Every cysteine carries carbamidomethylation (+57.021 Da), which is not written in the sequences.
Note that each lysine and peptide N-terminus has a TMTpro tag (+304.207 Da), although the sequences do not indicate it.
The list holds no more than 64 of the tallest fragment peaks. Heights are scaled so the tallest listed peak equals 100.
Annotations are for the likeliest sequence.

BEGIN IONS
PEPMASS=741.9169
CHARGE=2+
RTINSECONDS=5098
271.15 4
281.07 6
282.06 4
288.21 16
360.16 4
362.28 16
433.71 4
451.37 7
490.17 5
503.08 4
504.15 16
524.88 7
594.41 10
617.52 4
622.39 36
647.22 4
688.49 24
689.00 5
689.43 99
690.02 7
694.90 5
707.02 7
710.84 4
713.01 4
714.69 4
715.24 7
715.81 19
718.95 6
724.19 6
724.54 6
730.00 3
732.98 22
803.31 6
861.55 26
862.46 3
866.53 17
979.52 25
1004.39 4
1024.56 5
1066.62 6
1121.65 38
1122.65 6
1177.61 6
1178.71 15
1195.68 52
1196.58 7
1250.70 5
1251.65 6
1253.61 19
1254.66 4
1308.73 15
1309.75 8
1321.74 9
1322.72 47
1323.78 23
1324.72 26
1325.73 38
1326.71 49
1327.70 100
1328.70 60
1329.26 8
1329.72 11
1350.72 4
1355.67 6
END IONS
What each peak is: 288.21 y2, 617.52 y5, 861.55 y7, 1024.56 y8, 1121.65 y9, 362.28 b1, 622.39 b3, 866.53 b5, 979.52 b6, 1066.62 b7, 1195.68 b8, 1308.73 b9, 271.15 y2-NH3, 1177.61 b8-H2O, 594.41 a3, 732.98 p-H2O^2, 862.46 y7 isotope, 1122.65 y9 isotope, 1196.58 b8 isotope, 1309.75 b9 isotope
Proposed sequence: GPYPFISELR 99%
Mods: only the fixed ones
Chemical formula: C64[13C]7H108N14[15N]2O18
Monoisotopic mass: 1481.8203 Da
Explained intensity: 31%
Cleavages seen: 8 of 9
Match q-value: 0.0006
Protein match: DUF676 domain-containing protein (KY5_3666, A0A291QB45)
Observed mass: 1481.819 Da
Stretches of unproven order: P4-F5

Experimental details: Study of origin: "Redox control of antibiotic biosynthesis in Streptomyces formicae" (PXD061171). Derived from Streptomyces formicae. Sample conditions: material: whole-cell biomass; medium: SFM agar; time: 5 days growth. Proteins were cut into peptides with trypsin. Acquired on Orbitrap Eclipse with CID. Expect fragment mass errors of up to 0.5 m/z.